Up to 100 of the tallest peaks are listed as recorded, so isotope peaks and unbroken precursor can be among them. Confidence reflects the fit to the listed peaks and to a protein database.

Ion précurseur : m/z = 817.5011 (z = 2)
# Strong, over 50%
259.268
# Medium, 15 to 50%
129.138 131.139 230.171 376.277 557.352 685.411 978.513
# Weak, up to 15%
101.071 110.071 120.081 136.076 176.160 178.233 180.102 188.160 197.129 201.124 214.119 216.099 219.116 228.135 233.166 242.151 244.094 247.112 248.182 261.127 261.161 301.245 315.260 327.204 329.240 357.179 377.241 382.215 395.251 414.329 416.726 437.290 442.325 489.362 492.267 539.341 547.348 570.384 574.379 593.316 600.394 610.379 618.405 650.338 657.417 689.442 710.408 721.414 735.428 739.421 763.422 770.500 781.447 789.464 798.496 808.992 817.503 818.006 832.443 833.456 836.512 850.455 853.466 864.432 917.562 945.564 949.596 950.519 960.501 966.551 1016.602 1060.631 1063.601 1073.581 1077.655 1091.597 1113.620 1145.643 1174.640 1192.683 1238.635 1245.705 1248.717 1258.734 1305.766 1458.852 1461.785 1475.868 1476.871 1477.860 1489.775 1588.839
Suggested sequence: (+229.16)-VLDQLFAELK(+229.16) (prob. 0.99)
Modifications: a TMT 6/10/11-plex tag on the N-terminus and a TMT 6/10/11-plex tag on K10
Chemical formula: C71[13C]8H130N14[15N]2O20
Calculated monoisotopic mass: 1632.9856 Da
Explained intensity: 51%
Cleavages seen: 9 of 9
Protein: Carboxypeptidase 1 (ypwA, P50848)
Residues: 169-178
Organism: Bacillus subtilis
Measured neutral mass: 1632.988 Da
What each peak is:
101.071  immonium Q
120.081  immonium F
129.138  reporter
131.139  reporter
230.171  intact tag
301.245  a1
329.240  b1
357.179  LDQ internal
376.277  y1
414.329  a2
442.325  b2
489.362  y2
539.341  b3-H2O
557.352  b3
600.394  y3-H2O
618.405  y3
657.417  a4
685.411  b4
689.442  y4
770.500  a5
798.496  b5
808.992  parent-NH3++
817.503  parent++
818.006  parent++ 13C
836.512  y5
945.564  b6
949.596  y6
1016.602  b7
1060.631  y7-NH3
1077.655  y7
1145.643  b8
1192.683  y8
1258.734  b9
1305.766  y9

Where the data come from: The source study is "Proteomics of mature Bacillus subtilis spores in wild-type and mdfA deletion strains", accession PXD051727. The sample was prepared from Bacillus subtilis PY79. The sample: strain: PY79; material: mature spores; extract: high pH reversed-phase peptide fraction; fraction: 6. Digestion enzyme: trypsin. Mass spectrometer used: Orbitrap Fusion.